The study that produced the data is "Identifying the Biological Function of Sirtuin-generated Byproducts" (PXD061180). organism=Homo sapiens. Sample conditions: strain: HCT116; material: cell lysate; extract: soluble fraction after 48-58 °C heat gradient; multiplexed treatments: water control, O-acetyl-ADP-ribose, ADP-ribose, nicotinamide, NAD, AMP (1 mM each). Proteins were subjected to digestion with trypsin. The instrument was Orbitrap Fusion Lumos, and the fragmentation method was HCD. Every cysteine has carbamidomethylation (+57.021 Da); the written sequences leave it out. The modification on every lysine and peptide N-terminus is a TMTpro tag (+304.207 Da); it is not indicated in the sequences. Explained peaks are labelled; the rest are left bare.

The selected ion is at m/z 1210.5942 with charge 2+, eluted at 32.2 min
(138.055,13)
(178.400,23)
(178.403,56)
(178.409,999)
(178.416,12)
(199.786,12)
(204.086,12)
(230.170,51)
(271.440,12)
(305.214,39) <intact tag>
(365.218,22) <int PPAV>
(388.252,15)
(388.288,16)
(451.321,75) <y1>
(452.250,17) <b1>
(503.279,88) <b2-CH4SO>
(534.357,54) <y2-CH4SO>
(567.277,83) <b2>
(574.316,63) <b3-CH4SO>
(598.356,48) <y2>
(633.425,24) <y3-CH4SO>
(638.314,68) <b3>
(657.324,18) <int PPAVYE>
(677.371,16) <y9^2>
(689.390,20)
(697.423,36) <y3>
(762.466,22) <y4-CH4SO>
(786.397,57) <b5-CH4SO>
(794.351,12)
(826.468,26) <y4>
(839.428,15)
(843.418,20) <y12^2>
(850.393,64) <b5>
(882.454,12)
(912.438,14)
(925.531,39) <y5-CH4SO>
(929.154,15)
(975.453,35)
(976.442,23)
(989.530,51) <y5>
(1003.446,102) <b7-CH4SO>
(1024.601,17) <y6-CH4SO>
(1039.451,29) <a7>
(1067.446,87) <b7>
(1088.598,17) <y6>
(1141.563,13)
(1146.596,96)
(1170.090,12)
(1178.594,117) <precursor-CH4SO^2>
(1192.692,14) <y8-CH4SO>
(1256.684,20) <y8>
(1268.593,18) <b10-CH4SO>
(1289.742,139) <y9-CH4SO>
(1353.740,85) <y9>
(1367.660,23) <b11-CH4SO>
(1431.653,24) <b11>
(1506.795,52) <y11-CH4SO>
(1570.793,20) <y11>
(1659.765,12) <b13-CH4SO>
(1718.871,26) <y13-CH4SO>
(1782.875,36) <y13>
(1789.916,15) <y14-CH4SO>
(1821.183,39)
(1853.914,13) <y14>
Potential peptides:
1. M[+15.9949]DAPDGCPPAVYEVM[+15.9949]K - firm
PTMs: oxidation on M1 and oxidation on M15
Calculated mass: 2419.1719 Da
Error: +0.8 ppm
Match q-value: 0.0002